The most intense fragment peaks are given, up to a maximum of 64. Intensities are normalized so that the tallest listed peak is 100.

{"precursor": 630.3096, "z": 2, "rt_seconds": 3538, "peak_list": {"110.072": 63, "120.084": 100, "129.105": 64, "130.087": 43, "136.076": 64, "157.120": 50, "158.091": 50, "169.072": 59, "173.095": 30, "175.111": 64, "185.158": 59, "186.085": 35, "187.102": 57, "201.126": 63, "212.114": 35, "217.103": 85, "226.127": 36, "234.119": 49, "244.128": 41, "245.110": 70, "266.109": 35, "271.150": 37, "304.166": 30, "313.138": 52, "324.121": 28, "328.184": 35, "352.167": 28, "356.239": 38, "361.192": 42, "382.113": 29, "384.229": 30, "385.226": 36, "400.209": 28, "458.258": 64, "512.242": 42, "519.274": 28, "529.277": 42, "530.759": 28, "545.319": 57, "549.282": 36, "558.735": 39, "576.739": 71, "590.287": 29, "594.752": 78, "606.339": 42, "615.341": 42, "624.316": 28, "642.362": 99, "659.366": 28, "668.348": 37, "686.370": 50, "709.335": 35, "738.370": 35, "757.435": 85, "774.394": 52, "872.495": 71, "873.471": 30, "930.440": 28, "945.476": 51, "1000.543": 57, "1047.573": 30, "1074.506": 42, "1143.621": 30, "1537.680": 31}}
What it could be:
- GQEGLDDLAWR [90%]
Mods: none; Formula: C54H82N16O19; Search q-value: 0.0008; Taxon: Corynebacterium glutamicum; Neutral mass: 1258.605 Da; Stretches of unproven order: G1-Q2, G4-D7, L8-A9, W10-R11
Peak assignments: [(158.091, "a2"), (186.085, "b2"), (361.192, "y2"), (545.319, "y4"), (945.476, "y8"), (1074.506, "y9")]

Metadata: The origin of the sample is Corynebacterium glutamicum ATCC 13032. Recorded for this sample: strain: ATCC 13032; genotype: wild type; material: cells; medium: glucose minimal medium; time: late exponential phase; treatment: regular iron; dose: 36 µM iron. Proteins were subjected to digestion with trypsin. The experiment used TripleTOF 6600 as its mass spectrometer.